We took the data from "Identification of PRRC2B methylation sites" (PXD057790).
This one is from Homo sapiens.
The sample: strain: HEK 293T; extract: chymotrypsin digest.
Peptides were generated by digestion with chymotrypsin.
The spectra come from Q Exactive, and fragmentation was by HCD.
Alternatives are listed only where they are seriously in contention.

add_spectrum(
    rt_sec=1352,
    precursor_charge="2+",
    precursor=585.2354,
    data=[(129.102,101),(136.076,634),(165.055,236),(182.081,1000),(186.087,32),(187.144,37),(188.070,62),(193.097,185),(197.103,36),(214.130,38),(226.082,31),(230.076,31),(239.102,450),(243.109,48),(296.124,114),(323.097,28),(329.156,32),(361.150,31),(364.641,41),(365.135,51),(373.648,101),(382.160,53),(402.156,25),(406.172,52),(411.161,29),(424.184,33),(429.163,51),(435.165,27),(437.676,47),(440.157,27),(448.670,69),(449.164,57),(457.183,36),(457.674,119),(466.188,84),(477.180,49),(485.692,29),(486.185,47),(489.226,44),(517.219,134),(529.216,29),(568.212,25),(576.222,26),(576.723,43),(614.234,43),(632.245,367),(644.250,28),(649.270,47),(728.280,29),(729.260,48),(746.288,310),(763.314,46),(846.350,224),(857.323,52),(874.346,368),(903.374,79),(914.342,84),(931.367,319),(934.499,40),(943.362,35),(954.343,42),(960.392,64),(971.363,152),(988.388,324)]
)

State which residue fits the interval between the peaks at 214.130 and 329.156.
The interval measures 115.026 and matches aspartate (D), residue mass 115.027.

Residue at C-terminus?
Tyrosine, symbol Y.

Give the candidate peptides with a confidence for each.
#1 GRDGMDNQGGY	0.99

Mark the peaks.
182.081: y1 | 239.102: y2 | 296.124: y3 | 424.184: y4 | 214.130: b2 | 329.156: b3 | 517.219: b5 | 632.245: b6 | 746.288: b7 | 373.648: b7(2+) | 874.346: b8 | 437.676: b8(2+) | 931.367: b9 | 466.188: b9(2+) | 988.388: b10 | 406.172: y4-H2O | 197.103: b2-NH3 | 614.234: b6-H2O | 728.280: b7-H2O | 729.260: b7-NH3 | 364.641: b7-H2O(2+) | 365.135: b7-NH3(2+) | 857.323: b8-NH3 | 429.163: b8-NH3(2+) | 914.342: b9-NH3 | 457.183: b9-H2O(2+) | 457.674: b9-NH3(2+) | 971.363: b10-NH3 | 485.692: b10-H2O(2+) | 486.185: b10-NH3(2+) | 489.226: a5 | 846.350: a8 | 903.374: a9 | 960.392: a10 | 576.723: prec-NH3(2+) | 186.087: internal QG | 230.076: internal DN | 243.109: internal NQ | 136.076: imm(Y)

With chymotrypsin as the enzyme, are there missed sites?
Missed sites: 0.